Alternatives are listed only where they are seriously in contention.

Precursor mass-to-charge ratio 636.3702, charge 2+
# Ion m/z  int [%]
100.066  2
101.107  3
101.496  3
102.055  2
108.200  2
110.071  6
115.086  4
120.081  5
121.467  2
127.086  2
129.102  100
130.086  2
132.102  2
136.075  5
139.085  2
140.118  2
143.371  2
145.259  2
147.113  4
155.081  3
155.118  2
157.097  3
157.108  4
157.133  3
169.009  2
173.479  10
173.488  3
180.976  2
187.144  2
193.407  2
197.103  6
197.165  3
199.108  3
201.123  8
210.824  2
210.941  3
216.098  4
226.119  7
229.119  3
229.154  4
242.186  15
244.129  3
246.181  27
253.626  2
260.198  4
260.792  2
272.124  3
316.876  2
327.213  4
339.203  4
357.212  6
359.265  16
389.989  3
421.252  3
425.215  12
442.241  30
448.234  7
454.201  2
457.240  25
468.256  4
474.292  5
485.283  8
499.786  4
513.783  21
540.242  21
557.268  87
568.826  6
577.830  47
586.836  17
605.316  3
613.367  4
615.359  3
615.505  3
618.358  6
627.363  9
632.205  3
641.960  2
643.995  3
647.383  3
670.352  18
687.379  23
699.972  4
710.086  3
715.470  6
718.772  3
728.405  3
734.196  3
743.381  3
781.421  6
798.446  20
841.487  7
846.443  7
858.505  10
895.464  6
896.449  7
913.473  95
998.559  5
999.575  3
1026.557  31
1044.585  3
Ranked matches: {"RGLDDIKDLKV": 0.99}
PTMs: none
Calculated monoisotopic mass: 1270.7245 Da
Share of listed intensity explained: 61%
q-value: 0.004
Species: Homo sapiens
Measured neutral mass: 1270.726 Da
Order taken from the database: R1-L3
Explained peaks: 246.18 y2, 359.27 y3, 474.29 y4, 715.47 y6, 327.21 b3, 442.24 b4, 557.27 b5, 670.35 b6, 798.45 b7, 913.47 b8, 457.24 b8^2, 1026.56 b9, 513.78 b9^2, 577.83 b10^2, 229.15 y2-NH3, 197.10 b2-NH3, 425.22 b4-NH3, 540.24 b5-NH3, 781.42 b7-NH3, 895.46 b8-H2O, 896.45 b8-NH3, 448.23 b8-H2O^2, 568.83 b10-H2O^2, 998.56 a9, 627.36 parent-H2O^2, 201.12 int(LD-CO), 229.12 int(LD), 242.19 int(IK), 244.13 int(KD), 357.21 int(DIK), 101.11 Imm-K

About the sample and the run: The sample was sourced from Homo sapiens. Recorded for this sample: run type: fraction series; strain: SK-N-MC expressing HLA-A*02:01; material: cells; health: Ewing sarcoma; treatment: interferon gamma; dose: 100 IU/mL; time: 24 h; extract: HLA class I peptides (bb7.2 immunoprecipitation); fraction: 10. These peptides were analyzed without prior protease digestion. Mass spectrometer Orbitrap Fusion, fragmentation HCD.